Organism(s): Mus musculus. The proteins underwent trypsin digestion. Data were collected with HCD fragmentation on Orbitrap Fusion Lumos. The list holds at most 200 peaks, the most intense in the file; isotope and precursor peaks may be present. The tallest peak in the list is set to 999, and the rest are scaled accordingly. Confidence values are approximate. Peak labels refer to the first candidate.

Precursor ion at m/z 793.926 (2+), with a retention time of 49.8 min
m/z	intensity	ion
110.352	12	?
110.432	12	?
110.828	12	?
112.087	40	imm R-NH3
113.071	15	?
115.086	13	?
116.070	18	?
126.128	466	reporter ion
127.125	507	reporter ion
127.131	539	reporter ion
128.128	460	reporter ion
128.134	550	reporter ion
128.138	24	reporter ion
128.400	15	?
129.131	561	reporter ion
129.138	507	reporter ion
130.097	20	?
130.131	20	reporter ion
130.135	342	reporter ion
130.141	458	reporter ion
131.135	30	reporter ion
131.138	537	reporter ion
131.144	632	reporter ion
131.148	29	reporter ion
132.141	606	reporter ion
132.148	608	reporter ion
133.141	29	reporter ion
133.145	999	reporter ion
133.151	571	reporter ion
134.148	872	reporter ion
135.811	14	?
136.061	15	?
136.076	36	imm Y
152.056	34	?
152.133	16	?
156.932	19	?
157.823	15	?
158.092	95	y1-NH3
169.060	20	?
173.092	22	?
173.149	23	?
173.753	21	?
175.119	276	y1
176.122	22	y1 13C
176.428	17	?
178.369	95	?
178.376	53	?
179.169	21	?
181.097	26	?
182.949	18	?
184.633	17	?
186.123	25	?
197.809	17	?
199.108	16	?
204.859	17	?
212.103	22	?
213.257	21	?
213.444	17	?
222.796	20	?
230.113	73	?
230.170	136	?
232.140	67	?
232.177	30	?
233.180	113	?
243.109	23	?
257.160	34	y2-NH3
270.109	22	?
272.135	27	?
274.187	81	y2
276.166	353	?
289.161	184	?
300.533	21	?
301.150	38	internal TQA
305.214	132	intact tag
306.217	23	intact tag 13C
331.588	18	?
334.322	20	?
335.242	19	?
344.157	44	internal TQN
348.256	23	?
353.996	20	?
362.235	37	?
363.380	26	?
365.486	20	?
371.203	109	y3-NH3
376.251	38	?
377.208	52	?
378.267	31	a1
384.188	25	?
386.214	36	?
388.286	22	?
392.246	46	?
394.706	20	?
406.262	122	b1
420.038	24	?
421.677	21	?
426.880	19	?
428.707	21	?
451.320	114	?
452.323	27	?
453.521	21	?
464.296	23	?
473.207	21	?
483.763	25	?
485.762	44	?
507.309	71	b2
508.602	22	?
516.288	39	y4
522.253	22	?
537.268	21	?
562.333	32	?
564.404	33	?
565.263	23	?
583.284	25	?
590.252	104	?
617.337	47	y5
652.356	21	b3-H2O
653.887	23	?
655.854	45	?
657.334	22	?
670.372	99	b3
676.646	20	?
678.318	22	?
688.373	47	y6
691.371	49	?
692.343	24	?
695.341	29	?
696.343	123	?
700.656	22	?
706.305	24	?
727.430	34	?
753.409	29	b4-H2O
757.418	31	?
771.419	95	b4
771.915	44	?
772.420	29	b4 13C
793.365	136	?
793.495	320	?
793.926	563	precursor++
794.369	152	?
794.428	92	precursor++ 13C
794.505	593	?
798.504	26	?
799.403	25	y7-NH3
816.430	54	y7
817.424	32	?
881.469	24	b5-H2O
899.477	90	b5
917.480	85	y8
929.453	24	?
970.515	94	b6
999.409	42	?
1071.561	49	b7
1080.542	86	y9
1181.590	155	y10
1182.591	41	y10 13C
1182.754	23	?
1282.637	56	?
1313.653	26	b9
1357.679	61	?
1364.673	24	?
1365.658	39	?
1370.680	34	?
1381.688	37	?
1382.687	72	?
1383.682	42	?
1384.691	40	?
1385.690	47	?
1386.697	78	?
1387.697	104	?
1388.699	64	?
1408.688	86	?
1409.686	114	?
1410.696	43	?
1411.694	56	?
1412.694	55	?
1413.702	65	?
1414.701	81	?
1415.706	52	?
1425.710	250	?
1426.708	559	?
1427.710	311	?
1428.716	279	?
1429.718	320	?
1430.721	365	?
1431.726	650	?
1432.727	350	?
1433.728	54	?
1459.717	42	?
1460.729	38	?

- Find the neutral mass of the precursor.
  1585.837 Da = 2 × (m/z − 1.00728).

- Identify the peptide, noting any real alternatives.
  (tmtpro)-TTYTQATQNVR
Confidence in the match: 0.99